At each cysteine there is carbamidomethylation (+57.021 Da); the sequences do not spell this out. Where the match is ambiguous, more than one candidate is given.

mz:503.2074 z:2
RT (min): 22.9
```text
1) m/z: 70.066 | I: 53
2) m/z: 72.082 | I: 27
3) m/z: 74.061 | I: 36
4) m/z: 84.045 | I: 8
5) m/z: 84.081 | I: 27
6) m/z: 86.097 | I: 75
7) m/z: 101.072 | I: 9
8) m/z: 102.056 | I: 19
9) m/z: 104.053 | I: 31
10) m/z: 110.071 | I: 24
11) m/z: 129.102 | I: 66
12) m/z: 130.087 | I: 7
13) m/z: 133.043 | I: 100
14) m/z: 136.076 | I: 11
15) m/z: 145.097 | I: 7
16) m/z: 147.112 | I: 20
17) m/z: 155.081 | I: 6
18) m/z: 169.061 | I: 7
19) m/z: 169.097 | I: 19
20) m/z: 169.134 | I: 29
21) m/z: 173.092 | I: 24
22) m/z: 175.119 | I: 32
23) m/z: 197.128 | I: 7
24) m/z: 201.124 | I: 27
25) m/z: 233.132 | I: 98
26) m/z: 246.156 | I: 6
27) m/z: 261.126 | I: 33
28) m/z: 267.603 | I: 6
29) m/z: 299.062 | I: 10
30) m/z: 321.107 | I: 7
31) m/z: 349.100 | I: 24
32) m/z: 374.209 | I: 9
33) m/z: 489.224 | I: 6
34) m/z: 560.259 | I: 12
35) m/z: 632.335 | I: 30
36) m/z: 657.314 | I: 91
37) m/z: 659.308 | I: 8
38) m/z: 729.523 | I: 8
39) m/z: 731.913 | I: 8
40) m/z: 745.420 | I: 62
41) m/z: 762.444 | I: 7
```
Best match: MGCPAGCPR (0.99)
Mods: only the fixed ones | Precursor error: +1.2 ppm | Explained intensity: 33% | Bond coverage: 4 of 8 | Protein match: Tyrosine-protein kinase SYK (SYK, P43405) | Residues: 591-599 | Species: Homo sapiens | Measured neutral mass: 1004.400 Da
Fragment ions: [(70.066, "imm P"), (104.053, "imm M"), (133.043, "imm C(cam)"), (175.119, "y1"), (321.107, "a3"), (349.100, "b3"), (489.224, "y4"), (560.259, "y5"), (657.314, "y6")]

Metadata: Sample source (organism): Homo sapiens. Conditions of this sample: strain: M9-ENL1; material: cell lysate; extract: neutravidin pull-down with biotinylated micheliolide probe. Enzyme used for proteolysis: trypsin. Acquisition: HCD on Q Exactive Plus.